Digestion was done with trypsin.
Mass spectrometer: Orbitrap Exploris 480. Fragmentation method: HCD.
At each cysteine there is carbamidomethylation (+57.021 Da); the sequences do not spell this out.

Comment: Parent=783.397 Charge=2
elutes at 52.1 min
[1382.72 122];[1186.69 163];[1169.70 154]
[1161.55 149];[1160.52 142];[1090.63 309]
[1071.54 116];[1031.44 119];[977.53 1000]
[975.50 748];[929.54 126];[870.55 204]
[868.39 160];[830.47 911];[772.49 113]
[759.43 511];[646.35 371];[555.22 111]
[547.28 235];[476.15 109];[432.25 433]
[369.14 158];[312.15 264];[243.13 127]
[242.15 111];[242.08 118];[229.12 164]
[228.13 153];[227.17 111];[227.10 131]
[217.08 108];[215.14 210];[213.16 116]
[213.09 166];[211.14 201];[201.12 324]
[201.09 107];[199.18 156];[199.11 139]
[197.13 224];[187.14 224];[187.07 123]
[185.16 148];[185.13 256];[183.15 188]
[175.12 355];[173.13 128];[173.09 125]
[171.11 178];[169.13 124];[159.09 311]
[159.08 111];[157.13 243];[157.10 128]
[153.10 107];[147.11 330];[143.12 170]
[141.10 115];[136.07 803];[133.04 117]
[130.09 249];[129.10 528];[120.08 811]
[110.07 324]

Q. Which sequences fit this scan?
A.
* GSDDTLFALVDGTVR (high, 99%)

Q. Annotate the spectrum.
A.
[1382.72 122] ?;[1186.69 163] ?;[1169.70 154] ?
[1161.55 149] ?;[1160.52 142] ?;[1090.63 309] y(10)
[1071.54 116] ?;[1031.44 119] ?;[977.53 1000] y(9)
[975.50 748] ?;[929.54 126] ?;[870.55 204] ?
[868.39 160] ?;[830.47 911] y(8);[772.49 113] ?
[759.43 511] y(7);[646.35 371] y(6);[555.22 111] ?
[547.28 235] y(5);[476.15 109] ?;[432.25 433] y(4)
[369.14 158] ?;[312.15 264] ?;[243.13 127] ?
[242.15 111] ?;[242.08 118] b(3)-H2O;[229.12 164] ?
[228.13 153] ?;[227.17 111] ?;[227.10 131] ?
[217.08 108] ?;[215.14 210] ?;[213.16 116] ?
[213.09 166] ?;[211.14 201] ?;[201.12 324] ?
[201.09 107] ?;[199.18 156] ?;[199.11 139] ?
[197.13 224] ?;[187.14 224] ?;[187.07 123] ?
[185.16 148] ?;[185.13 256] ?;[183.15 188] ?
[175.12 355] y(1);[173.13 128] ?;[173.09 125] ?
[171.11 178] ?;[169.13 124] ?;[159.09 311] ?
[159.08 111] ?;[157.13 243] ?;[157.10 128] ?
[153.10 107] ?;[147.11 330] ?;[143.12 170] ?
[141.10 115] ?;[136.07 803] ?;[133.04 117] ?
[130.09 249] ?;[129.10 528] ?;[120.08 811] immonium F
[110.07 324] ?